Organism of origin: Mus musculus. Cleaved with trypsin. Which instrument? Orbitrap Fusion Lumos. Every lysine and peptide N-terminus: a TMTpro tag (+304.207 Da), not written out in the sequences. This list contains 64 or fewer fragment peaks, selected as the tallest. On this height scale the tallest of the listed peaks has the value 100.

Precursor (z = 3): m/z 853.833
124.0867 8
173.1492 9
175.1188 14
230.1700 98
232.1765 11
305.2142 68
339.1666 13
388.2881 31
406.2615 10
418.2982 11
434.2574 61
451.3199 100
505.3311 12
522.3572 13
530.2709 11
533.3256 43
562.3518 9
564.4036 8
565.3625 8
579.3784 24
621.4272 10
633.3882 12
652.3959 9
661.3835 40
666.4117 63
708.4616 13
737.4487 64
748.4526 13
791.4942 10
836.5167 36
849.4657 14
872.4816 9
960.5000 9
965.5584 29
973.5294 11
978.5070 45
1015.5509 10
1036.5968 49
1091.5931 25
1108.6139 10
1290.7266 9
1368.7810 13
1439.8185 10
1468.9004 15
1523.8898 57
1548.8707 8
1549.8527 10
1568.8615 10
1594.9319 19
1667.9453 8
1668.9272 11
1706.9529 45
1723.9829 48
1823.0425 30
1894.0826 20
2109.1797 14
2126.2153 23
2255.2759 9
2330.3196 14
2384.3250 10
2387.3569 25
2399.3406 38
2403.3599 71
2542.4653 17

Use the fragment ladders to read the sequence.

For precursor m/z 853.833 and charge 3+: neutral mass 2558.477 Da.

y ladder, starting at 19.018 for water plus a proton, read from the C-terminus:
y1 451.3199: +432.3021 = K(+304.21)
y2 579.3784: +128.0585 = Q
y3 666.4117: +87.0333 = S
y4 737.4487: +71.0370 = A
y5 836.5167: +99.0680 = V
y6 965.5584: +129.0417 = E
y7 1036.5968: +71.0384 = A
y8 1468.9004: +432.3036 = K(+304.21)
y? 2126.2153: +657.3149 = a gap (residues unknown)
Difference between MH+ and the last y ion: 433.27 = E with the terminal +304.21

We read the b series from the N-terminus, starting from a proton (1.007):
b1 434.2574: +433.2501 = E with the terminal +304.21
b2 533.3256: +99.0682 = V
b3 661.3835: +128.0579 = Q
b5 849.4657: +188.0822 = perhaps S + T (order unknown)
b6 978.5070: +129.0413 = E
b7 1091.5931: +113.0861 = L/I
b8 1523.8898: +432.2967 = K(+304.21)
b9 1594.9319: +71.0421 = A
b10 1723.9829: +129.0510 = E
b11 1823.0425: +99.0596 = V
b12 1894.0826: +71.0401 = A
b14 2109.1797: +215.0971 = perhaps N + T, or Q + S (order unknown)
Delta mass, final b ion to full peptide (MH+ minus water): 432.29 = K(+304.21)

What the steps support is EVQ[188.0822 Da]ELKAEVASQK; they leave the rest open. L stands for leucine or isoleucine, which have the same mass.

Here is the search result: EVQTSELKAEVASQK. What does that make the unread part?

188.0822: TS, 188.080 by calculation
Whole peptide: calculated 2558.474 Da, measured 2558.477.

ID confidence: very high, 99%
Assignments: y1 451.3199; intact tag 305.2142; y4 737.4487; y3 666.4117; b1 434.2574; b8 1523.8898; y7 1036.5968; b10 1723.9829; b6 978.5070; b10-NH3 1706.9529; b2 533.3256; b3 661.3835; y5 836.5167; b11 1823.0425; y6 965.5584; b7 1091.5931; y2 579.3784; y14 2126.2153; b12 1894.0826; b9 1594.9319; y8 1468.9004; b14 2109.1797; b5 849.4657; a3 633.3882; a2 505.3311; y9++ 791.4942; a1 406.2615; b6-H2O 960.5000; y2-NH3 562.3518